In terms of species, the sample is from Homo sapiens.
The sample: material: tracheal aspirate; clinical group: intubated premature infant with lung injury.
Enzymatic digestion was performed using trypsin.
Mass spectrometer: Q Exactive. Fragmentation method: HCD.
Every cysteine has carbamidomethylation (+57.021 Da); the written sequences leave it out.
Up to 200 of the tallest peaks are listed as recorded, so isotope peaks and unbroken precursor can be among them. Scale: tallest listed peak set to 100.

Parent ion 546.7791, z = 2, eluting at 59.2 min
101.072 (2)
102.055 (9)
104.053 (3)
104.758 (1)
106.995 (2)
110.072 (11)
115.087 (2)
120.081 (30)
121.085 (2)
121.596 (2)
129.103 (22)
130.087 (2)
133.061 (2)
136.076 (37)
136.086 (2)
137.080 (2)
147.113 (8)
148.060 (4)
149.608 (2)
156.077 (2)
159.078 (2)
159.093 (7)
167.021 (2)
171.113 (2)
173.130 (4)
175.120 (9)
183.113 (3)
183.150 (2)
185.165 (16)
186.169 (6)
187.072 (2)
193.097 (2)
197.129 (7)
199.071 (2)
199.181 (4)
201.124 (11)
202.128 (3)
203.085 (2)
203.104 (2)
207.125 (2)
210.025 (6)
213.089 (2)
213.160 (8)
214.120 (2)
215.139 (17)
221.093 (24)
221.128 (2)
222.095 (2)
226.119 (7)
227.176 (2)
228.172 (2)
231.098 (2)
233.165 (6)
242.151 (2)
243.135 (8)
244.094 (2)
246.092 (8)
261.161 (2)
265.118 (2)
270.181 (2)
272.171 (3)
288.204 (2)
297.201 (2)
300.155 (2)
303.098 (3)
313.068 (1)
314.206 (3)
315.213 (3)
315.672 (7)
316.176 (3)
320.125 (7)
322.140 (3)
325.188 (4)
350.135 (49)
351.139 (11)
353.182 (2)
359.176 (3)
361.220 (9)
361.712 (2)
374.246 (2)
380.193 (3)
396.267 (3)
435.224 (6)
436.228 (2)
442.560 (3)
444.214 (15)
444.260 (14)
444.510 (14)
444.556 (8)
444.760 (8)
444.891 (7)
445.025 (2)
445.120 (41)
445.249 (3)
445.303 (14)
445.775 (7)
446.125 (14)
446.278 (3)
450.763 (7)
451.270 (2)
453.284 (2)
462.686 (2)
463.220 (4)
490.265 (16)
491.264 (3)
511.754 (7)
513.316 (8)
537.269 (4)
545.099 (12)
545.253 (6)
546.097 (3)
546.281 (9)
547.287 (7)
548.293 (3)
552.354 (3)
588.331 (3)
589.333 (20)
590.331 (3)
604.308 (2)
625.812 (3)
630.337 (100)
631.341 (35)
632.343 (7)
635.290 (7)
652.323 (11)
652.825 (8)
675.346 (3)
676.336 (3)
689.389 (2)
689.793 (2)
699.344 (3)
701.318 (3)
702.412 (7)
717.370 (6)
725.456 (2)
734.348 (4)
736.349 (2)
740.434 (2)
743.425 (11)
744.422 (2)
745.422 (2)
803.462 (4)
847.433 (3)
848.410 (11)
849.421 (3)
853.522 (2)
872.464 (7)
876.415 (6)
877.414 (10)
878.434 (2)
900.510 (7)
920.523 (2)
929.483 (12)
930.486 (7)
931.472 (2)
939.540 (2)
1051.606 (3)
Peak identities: 175.120 = y1, 272.171 = y2, 630.337 = y5, 315.672 = y5 2+, 743.425 = y6, 872.464 = y7, 929.483 = y8, 221.093 = b2, 350.135 = b3, 463.220 = b4, 203.085 = b2-H2O, 193.097 = a2, 322.140 = a3, 435.224 = a4, 300.155 = internal GEI, 325.188 = internal IPN, 102.055 = immonium E, 120.081 = immonium F, 136.076 = immonium Y, 121.085 = immonium F isotope, 137.080 = immonium Y isotope, 222.095 = b2 isotope, 316.176 = y5 2+ isotope, 351.139 = b3 isotope, 436.228 = a4 isotope, 631.341 = y5 isotope, 632.343 = y5 2nd isotope, 744.422 = y6 isotope, 745.422 = y6 2nd isotope, 930.486 = y8 isotope
Candidates, best first:
#1 YGEIPNFPR | 98%
Modifications: none | Mass error: +3.3 ppm | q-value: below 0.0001 | From protein: Purine nucleoside phosphorylase (PNP, P00491) | Organism: Homo sapiens | Measured neutral mass: 1091.544 Da | Termini: one end was not made by the enzyme | Residues the ladder does not order: P5-F7